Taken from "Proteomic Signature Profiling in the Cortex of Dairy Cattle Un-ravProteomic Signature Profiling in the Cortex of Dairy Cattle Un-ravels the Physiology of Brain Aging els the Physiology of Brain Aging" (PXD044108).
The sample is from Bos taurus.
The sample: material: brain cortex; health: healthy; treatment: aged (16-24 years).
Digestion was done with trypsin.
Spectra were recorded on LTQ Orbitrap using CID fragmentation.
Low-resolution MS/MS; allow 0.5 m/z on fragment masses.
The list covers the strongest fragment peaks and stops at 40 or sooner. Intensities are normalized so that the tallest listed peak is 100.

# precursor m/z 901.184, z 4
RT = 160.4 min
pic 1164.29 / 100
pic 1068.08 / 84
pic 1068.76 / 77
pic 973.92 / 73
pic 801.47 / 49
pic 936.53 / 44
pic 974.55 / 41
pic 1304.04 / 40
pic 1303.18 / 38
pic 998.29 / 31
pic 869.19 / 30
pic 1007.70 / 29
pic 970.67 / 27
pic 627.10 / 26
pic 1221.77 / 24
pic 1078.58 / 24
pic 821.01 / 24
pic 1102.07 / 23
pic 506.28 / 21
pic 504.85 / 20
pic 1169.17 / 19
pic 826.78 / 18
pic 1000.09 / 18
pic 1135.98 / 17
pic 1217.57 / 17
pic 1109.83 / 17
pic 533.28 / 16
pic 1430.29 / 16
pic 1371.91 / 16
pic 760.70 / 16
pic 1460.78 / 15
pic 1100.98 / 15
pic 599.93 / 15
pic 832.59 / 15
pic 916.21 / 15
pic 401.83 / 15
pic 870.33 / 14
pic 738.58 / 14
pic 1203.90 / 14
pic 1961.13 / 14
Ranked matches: {"IGETPLADSILC[Carbamidomethyl]DGLTDAFHNYHMGITAENVAR": "90%"}
Modifications: carbamidomethylation on C12
Elemental formula: C155H241N43O52S2
Bonds covered: 8 of 32
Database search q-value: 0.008
Protein: Acetyl-Coenzyme A acetyltransferase 2 (ACAT2, Q1JPB6)
Taxon: Bos taurus
Precursor neutral mass: 3600.707 Da
Residues whose order the peaks leave open: I1-T4, P5-L6, D8-I10, L11-T16, A18-H20, N21-Y22, H23-R33
Peak labels:
pic 1164.29 / 100 [?]
pic 1068.08 / 84 [y_29^3+]
pic 1068.76 / 77 [?]
pic 973.92 / 73 [y_17^2+]
pic 801.47 / 49 [?]
pic 936.53 / 44 [?]
pic 974.55 / 41 [y_26^3+]
pic 1304.04 / 40 [?]
pic 1303.18 / 38 [y_23^2+]
pic 998.29 / 31 [y_27^3+]
pic 869.19 / 30 [y_23^3+]
pic 1007.70 / 29 [?]
pic 970.67 / 27 [?]
pic 627.10 / 26 [?]
pic 1221.77 / 24 [?]
pic 1078.58 / 24 [?]
pic 821.01 / 24 [?]
pic 1102.07 / 23 [?]
pic 506.28 / 21 [?]
pic 504.85 / 20 [?]
pic 1169.17 / 19 [?]
pic 826.78 / 18 [?]
pic 1000.09 / 18 [?]
pic 1135.98 / 17 [?]
pic 1217.57 / 17 [?]
pic 1109.83 / 17 [?]
pic 533.28 / 16 [?]
pic 1430.29 / 16 [?]
pic 1371.91 / 16 [?]
pic 760.70 / 16 [?]
pic 1460.78 / 15 [y_26^2+]
pic 1100.98 / 15 [?]
pic 599.93 / 15 [y_11^2+]
pic 832.59 / 15 [?]
pic 916.21 / 15 [y_16^2+]
pic 401.83 / 15 [?]
pic 870.33 / 14 [?]
pic 738.58 / 14 [y_13^2+]
pic 1203.90 / 14 [?]
pic 1961.13 / 14 [?]